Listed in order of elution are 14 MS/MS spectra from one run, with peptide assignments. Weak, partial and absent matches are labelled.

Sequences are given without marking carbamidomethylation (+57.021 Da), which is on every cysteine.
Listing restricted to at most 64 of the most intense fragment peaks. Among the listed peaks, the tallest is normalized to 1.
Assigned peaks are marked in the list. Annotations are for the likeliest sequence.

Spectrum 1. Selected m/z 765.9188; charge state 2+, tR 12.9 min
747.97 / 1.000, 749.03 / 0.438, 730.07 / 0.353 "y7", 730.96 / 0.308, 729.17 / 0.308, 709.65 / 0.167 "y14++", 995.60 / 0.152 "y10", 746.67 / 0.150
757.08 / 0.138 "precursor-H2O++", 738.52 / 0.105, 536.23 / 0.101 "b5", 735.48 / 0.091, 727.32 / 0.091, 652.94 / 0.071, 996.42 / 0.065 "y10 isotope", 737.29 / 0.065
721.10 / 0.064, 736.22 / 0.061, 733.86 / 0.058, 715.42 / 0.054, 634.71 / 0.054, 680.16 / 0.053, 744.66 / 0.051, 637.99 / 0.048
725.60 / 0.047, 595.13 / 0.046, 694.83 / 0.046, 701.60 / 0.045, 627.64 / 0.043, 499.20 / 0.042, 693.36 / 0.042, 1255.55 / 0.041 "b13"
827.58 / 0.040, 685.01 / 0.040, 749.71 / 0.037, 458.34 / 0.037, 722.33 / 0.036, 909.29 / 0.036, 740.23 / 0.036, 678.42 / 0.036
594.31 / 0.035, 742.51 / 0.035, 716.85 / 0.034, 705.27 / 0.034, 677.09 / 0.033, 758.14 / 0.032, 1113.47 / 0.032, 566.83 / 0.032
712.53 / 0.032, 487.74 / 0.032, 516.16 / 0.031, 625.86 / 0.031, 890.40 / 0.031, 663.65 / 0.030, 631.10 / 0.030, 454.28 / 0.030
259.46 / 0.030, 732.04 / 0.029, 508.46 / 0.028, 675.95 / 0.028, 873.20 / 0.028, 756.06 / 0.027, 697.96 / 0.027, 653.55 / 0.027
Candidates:
1) LLDGHPAPASPAKEK - 99%
Chemical formula: C68H111N19O21; Bond coverage: 4 of 14; Neutral mass: 1529.823 Da

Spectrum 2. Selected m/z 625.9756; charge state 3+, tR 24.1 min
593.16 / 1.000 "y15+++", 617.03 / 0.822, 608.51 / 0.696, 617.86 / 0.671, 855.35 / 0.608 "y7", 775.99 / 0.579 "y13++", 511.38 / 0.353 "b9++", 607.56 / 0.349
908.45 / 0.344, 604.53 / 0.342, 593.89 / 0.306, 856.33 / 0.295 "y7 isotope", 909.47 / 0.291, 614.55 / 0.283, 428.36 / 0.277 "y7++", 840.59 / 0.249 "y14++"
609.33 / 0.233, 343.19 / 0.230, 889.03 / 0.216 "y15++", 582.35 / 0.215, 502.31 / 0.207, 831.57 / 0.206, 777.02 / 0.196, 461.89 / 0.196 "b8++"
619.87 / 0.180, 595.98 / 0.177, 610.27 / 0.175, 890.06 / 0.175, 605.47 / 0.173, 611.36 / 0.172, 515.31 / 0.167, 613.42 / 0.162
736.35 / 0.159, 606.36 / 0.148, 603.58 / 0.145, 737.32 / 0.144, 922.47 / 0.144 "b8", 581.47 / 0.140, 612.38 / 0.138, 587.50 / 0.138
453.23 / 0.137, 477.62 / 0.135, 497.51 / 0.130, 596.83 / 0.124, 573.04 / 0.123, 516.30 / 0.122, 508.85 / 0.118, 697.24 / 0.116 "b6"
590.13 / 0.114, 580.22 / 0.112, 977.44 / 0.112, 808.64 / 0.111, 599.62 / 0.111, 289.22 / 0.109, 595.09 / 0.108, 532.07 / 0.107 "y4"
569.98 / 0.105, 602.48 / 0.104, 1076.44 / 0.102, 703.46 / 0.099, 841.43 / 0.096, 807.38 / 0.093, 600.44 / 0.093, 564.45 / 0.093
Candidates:
1) VPEPCNPKVPEPCQPK - 90%
Chemical formula: C81H130N22O25S2; Bond coverage: 7 of 15; Neutral mass: 1874.905 Da

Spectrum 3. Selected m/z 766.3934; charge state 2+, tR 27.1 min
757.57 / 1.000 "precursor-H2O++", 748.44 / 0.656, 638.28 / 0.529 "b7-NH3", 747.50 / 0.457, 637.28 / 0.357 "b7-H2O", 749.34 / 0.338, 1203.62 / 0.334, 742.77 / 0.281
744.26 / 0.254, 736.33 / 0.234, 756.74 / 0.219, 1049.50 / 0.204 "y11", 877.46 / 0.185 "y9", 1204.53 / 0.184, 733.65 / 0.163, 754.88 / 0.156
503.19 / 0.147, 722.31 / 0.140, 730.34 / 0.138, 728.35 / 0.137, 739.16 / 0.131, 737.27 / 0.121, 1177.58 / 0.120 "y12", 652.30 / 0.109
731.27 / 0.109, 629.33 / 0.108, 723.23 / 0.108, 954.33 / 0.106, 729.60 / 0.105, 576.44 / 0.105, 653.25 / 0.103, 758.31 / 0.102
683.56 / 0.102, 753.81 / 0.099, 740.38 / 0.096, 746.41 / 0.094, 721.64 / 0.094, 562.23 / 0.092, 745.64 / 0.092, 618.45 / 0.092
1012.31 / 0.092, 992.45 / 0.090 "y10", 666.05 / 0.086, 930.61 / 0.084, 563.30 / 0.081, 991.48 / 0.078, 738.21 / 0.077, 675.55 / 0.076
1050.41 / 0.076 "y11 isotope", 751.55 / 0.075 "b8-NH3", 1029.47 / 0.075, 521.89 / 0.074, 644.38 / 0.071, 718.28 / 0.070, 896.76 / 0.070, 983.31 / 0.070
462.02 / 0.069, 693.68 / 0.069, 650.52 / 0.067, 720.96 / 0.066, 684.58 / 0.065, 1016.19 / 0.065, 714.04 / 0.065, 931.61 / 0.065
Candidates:
1) GPSLKGDLGASSPSMK - 95%
Chemical formula: C64H110N18O23S; Bond coverage: 4 of 15; Neutral mass: 1530.772 Da

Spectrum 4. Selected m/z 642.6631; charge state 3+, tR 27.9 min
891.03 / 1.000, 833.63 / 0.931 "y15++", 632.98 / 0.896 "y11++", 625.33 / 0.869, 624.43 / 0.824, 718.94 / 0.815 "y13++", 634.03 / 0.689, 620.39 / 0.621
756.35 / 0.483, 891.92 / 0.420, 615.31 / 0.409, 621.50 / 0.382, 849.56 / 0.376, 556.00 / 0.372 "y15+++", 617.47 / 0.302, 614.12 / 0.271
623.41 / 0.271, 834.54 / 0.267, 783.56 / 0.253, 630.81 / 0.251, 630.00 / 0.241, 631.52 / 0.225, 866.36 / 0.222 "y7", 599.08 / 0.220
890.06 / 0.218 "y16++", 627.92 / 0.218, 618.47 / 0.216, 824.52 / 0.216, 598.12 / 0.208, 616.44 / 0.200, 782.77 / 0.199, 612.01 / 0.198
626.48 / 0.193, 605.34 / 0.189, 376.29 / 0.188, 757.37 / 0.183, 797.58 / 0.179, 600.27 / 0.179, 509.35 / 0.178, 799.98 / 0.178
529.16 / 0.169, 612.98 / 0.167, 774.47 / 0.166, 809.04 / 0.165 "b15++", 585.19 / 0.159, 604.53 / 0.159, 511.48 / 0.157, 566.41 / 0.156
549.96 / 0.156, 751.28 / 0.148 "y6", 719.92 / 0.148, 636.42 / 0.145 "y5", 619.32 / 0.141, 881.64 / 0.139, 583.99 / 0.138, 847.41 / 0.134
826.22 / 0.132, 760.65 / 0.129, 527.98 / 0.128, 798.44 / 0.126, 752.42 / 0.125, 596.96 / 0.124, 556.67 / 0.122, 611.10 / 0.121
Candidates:
1) FLTKGDNNAVDDRGLYK - 99%
Chemical formula: C84H132N24O28; Bond coverage: 8 of 16; Neutral mass: 1924.967 Da

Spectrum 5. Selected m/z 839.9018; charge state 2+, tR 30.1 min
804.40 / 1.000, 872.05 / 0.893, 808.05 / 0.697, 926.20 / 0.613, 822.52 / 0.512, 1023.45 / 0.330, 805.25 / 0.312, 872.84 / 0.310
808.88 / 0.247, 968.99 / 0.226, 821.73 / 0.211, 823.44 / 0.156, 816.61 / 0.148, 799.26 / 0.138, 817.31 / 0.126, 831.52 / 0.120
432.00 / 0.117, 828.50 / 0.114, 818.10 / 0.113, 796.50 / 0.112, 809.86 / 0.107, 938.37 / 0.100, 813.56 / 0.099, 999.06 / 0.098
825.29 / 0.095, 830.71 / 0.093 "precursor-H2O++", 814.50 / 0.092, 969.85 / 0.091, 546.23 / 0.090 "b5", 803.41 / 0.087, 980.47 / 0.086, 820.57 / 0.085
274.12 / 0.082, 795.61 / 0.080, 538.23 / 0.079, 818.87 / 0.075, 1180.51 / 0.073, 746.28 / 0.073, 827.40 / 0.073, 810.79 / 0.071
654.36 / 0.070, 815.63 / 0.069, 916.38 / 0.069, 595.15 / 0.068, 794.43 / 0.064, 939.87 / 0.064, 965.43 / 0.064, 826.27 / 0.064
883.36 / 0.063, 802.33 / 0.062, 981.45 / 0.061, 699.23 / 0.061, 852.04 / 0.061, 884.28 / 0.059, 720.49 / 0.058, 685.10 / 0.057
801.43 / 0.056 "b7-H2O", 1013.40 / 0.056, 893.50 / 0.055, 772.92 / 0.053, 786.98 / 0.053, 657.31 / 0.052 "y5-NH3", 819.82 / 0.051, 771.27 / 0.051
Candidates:
1) TSDEILCEGELEKR - 65%
Neutral mass: 1677.789 Da

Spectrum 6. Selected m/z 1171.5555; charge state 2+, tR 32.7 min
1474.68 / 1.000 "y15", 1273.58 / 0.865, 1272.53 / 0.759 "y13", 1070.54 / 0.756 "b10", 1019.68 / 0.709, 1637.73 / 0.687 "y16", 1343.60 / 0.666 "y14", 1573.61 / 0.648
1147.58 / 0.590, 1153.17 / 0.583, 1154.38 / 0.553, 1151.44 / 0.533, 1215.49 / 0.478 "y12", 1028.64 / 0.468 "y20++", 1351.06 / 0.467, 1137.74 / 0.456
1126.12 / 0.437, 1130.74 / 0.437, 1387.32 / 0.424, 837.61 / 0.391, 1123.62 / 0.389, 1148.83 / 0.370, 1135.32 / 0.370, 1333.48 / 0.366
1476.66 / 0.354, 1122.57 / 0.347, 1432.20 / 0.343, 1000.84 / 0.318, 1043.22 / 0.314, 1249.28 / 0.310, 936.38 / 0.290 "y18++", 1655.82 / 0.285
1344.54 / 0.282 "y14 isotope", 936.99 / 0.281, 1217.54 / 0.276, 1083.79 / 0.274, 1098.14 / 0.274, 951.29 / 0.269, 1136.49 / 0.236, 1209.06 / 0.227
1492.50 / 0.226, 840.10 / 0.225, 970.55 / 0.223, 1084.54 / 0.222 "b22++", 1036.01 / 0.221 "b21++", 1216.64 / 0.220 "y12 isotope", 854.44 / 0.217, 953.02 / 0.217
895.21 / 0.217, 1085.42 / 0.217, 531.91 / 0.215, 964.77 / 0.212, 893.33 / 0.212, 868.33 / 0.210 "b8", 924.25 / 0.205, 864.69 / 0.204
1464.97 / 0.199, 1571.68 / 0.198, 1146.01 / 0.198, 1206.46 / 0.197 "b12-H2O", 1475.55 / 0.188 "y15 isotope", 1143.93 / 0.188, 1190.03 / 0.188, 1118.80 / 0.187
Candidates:
1) SAQPSPHYMAGPSSGQIYGPGPR - 90%
Chemical formula: C102H152N30O32S; Bond coverage: 9 of 22; Neutral mass: 2341.096 Da

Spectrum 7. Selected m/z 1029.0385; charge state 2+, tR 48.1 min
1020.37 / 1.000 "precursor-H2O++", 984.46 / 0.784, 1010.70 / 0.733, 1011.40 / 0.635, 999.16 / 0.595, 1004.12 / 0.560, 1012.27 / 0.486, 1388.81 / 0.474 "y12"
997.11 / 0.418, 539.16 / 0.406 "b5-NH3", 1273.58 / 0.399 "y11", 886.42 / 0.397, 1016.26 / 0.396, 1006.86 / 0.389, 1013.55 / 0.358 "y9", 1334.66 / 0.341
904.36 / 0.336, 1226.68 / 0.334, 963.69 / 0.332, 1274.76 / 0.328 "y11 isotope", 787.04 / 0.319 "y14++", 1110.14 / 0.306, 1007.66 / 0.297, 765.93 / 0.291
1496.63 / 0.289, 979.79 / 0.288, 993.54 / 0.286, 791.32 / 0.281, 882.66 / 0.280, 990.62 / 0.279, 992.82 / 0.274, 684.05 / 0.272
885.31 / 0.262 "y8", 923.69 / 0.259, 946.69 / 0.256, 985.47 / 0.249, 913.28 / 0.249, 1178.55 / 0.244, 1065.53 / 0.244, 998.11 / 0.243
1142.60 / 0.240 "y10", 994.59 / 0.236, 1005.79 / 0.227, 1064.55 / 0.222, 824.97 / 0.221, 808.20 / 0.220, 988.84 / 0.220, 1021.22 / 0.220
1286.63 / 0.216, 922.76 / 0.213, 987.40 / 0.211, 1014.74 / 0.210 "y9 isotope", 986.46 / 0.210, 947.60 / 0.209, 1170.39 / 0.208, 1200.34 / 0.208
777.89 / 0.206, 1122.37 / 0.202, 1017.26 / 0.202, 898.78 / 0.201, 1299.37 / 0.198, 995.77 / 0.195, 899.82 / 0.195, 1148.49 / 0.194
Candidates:
1) QIQDAIDMEKAQQALVQK - 90%
Chemical formula: C87H149N25O30S; Bond coverage: 6 of 17; Neutral mass: 2056.062 Da

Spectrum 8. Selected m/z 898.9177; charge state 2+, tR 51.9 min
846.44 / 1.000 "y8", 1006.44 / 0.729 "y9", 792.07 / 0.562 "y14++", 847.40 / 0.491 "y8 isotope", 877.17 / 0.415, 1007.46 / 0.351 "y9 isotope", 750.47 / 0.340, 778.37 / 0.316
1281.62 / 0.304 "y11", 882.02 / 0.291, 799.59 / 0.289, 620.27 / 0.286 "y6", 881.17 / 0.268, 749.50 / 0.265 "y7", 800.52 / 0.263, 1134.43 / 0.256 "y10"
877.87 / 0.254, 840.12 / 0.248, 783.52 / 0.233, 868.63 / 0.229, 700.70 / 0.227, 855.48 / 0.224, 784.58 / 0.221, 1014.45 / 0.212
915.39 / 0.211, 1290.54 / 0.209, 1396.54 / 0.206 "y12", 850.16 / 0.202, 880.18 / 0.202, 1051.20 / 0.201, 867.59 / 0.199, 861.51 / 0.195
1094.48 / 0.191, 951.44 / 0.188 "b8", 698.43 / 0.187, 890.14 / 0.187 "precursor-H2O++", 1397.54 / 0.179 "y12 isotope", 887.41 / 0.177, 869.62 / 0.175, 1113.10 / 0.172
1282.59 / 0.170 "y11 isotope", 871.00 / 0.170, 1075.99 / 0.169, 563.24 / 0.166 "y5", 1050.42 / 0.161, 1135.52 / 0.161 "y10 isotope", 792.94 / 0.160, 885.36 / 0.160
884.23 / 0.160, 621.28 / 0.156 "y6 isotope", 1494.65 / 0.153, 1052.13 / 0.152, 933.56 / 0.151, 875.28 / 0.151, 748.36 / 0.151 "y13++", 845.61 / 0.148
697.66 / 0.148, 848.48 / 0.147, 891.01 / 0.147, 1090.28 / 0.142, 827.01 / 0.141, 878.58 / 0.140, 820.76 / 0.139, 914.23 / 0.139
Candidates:
1) TISVDFQCPEGPGFSR - 99%
Chemical formula: C78H117N21O26S; Bond coverage: 10 of 15; Neutral mass: 1795.821 Da

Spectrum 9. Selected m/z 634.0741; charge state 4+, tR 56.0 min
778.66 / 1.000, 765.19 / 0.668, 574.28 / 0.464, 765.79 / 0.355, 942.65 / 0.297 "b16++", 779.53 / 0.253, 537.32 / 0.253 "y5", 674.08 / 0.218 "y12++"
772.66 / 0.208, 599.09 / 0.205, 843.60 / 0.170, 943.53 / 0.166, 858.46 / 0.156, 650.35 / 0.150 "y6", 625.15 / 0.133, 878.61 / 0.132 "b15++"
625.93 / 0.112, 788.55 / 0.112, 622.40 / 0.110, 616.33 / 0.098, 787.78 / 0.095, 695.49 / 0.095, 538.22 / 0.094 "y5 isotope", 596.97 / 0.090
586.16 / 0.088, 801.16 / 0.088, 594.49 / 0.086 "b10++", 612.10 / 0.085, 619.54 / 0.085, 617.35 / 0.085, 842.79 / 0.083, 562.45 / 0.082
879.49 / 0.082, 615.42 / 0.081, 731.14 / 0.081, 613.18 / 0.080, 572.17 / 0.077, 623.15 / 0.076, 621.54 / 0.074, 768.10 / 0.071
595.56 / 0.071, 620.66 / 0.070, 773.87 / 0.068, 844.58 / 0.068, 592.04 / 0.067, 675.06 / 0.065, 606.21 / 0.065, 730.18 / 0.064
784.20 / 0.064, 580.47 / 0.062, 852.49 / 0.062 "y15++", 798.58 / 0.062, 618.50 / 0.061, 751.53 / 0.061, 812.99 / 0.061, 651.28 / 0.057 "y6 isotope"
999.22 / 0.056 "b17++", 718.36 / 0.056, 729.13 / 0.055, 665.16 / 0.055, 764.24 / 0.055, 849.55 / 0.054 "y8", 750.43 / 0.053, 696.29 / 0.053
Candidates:
1) TVSRQEEEDLLRVEAQLSSDTK - 99%
Chemical formula: C104H177N31O42; Bond coverage: 6 of 21; Neutral mass: 2532.267 Da

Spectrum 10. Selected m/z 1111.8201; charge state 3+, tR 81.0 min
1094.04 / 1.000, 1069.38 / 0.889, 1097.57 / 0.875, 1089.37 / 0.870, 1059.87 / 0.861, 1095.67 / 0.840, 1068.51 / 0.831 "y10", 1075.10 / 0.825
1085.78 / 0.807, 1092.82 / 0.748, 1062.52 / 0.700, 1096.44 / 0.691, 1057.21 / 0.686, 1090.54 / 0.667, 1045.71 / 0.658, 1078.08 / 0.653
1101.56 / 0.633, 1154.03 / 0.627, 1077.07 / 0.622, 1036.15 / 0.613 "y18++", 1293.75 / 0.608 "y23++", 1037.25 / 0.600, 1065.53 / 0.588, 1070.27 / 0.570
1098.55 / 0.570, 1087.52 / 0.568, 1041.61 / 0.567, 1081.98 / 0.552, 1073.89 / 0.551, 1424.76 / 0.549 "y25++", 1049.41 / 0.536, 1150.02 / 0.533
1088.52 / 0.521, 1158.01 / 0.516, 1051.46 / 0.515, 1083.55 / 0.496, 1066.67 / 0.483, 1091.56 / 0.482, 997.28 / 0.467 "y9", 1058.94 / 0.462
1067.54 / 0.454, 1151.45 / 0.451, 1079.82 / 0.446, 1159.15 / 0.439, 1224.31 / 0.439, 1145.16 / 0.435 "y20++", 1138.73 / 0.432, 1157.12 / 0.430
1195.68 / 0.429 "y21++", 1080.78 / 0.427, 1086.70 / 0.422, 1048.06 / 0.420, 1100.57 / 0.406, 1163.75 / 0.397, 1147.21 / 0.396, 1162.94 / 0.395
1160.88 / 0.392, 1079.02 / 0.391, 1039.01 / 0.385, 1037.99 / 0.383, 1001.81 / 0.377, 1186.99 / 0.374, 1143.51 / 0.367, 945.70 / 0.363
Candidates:
1) SGDLIFDPVTAFDSGEYYCQAQNGYGTAMR - 60%
Neutral mass: 3332.438 Da

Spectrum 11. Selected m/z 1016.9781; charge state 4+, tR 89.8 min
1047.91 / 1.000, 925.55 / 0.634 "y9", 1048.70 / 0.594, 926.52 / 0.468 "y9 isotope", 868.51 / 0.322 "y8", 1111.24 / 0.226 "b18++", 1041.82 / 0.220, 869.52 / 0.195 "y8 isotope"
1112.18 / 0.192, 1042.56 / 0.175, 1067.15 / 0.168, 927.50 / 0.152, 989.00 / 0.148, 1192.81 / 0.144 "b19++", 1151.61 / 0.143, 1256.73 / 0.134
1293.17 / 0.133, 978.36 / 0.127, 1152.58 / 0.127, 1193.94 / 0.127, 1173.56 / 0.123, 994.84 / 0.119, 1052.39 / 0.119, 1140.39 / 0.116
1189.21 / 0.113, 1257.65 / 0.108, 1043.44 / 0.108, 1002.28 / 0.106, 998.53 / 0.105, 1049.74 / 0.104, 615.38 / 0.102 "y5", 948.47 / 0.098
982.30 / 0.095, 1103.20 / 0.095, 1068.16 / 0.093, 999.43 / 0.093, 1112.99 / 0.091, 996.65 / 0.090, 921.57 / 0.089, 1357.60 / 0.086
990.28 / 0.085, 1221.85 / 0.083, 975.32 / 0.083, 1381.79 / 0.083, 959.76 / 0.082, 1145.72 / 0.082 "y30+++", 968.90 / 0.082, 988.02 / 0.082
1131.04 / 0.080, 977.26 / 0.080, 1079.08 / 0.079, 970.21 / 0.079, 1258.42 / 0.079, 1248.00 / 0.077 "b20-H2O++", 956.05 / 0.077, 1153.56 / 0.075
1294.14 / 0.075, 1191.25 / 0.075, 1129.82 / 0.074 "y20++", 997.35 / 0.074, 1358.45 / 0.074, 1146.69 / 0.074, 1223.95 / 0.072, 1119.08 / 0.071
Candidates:
1) QCNEVESGYYFTTLDHYIYEAEEANLGPGVIVVER - 90%
Chemical formula: C181H266N44O61S; Bond coverage: 7 of 34; Neutral mass: 4063.883 Da

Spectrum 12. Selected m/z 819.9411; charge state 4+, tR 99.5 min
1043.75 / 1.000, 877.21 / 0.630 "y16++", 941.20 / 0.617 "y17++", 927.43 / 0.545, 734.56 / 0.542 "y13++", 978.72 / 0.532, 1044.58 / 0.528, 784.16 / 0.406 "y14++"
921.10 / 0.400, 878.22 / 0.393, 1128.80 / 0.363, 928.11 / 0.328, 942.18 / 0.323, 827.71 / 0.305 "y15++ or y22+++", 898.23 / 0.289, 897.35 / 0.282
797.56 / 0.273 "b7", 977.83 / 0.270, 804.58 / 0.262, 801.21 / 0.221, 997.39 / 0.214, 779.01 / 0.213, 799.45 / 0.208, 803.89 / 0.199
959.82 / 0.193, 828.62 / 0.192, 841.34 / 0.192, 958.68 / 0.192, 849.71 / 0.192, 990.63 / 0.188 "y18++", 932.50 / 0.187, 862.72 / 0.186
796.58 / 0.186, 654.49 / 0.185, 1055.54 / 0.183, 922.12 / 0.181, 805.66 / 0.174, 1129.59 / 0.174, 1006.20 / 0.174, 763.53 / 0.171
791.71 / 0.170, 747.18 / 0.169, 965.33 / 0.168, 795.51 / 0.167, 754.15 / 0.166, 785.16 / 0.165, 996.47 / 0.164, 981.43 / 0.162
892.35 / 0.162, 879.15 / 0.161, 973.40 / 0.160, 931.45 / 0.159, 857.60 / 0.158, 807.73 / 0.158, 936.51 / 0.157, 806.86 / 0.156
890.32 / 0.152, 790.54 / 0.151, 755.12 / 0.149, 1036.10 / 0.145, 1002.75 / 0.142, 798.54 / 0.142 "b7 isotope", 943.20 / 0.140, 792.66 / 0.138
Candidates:
1) MPKIITILEEEVQVSVCGLYTYGKPVPGR - 90%
Chemical formula: C148H242N36O43S2; Bond coverage: 6 of 28; Neutral mass: 3275.735 Da

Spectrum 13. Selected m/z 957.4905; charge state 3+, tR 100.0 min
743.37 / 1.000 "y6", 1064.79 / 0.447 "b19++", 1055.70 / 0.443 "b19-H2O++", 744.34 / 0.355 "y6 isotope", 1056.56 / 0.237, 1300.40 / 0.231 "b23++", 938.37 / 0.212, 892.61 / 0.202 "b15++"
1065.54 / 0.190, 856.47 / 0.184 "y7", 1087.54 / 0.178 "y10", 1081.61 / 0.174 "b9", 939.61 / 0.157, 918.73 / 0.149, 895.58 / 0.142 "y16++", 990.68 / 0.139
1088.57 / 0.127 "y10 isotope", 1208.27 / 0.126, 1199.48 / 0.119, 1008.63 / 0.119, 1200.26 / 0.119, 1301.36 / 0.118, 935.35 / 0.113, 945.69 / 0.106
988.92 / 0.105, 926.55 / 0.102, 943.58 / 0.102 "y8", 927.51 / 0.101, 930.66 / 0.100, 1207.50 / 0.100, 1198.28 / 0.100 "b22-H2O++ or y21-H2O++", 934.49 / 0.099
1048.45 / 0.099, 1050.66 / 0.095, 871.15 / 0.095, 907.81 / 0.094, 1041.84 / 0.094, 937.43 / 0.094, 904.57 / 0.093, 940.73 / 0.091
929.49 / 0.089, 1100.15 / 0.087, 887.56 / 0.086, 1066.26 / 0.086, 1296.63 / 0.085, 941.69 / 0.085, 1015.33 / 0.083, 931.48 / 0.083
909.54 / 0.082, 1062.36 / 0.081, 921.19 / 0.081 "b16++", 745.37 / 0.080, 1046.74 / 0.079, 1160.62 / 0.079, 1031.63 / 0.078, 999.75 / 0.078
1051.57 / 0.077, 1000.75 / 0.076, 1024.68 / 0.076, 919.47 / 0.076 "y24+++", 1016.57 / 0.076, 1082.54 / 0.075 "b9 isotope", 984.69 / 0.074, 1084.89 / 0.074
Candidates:
1) DLTKIFEAYWFLGQAGSSIPSTWPR - 90%
Chemical formula: C136H196N32O37; Bond coverage: 8 of 24; Neutral mass: 2869.450 Da

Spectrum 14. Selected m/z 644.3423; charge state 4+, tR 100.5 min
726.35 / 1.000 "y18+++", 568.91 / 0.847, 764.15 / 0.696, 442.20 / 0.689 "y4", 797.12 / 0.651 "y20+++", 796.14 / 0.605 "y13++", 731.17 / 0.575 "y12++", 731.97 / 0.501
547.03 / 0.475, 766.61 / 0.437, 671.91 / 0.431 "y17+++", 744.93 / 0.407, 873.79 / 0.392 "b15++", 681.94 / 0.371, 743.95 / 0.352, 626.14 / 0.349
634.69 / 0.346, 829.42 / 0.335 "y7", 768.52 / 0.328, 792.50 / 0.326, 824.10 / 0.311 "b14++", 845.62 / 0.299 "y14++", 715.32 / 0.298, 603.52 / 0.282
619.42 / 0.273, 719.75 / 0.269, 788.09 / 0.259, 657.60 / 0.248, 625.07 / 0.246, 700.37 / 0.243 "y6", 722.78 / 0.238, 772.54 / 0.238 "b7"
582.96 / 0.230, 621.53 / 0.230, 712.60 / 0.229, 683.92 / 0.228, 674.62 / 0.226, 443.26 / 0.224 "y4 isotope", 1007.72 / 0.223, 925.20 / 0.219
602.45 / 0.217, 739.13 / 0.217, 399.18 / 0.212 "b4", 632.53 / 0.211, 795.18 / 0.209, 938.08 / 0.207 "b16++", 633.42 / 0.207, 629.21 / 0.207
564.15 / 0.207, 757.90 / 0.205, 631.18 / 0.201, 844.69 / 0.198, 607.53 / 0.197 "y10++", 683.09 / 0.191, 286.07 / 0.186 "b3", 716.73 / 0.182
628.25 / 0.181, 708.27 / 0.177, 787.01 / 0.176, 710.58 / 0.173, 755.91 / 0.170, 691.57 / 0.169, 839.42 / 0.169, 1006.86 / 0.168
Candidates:
1) DAVIYPILVEFTREVEEEPGLR - 99%
Chemical formula: C117H184N28O37; Bond coverage: 13 of 21; Neutral mass: 2573.340 Da

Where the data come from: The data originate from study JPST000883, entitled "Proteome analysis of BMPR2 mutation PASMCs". The origin of the sample is Mus musculus. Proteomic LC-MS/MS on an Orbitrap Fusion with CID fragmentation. Sample conditions: material: pulmonary artery smooth muscle cells; treatment: hypoxia. The protease used was trypsin. Measured on Orbitrap Fusion ETD. Fragments were measured at unit resolution, so match them within 0.5 m/z.